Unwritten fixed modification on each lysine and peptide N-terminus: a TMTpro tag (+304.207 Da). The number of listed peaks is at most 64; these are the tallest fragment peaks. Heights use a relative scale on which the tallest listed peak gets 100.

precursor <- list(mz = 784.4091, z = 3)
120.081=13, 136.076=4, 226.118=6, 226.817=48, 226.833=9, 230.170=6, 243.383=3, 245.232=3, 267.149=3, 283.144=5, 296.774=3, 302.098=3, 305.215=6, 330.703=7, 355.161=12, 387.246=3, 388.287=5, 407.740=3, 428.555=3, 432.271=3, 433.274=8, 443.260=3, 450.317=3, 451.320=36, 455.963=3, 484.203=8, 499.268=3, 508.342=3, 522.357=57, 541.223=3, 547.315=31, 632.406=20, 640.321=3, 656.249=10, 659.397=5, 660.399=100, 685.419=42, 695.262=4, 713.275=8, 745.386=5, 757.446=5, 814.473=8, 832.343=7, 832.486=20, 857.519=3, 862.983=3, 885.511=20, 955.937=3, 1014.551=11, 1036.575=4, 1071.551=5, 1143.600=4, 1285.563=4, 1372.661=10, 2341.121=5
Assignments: {"451.320": "y1", "522.357": "y2", "685.419": "y3", "832.486": "y4", "1036.575": "y6", "640.321": "y15³⁺", "433.274": "b1", "547.315": "b2", "660.399": "b3", "757.446": "b4", "814.473": "b5", "885.511": "b6", "1014.551": "b7", "1143.600": "b8", "1372.661": "b11", "632.406": "a3", "857.519": "a6", "226.118": "int(PGA)", "302.098": "int(EGD)", "355.161": "int(PGAE)", "484.203": "int(PGAEE)", "541.223": "int(PGAEEG)", "120.081": "immonium F", "136.076": "immonium Y", "305.215": "whole tag"}
Interpretation: QNLPGAEEGDGFFYAK (99%)
Mods: only the fixed ones
Theoretical neutral mass: 2350.2091 Da
Precursor mass error: -1.5 ppm
Explained intensity: 71%
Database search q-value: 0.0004
Neutral mass: 2350.205 Da

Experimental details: Peptides were generated by digestion with trypsin. Data acquired on Orbitrap Fusion Lumos.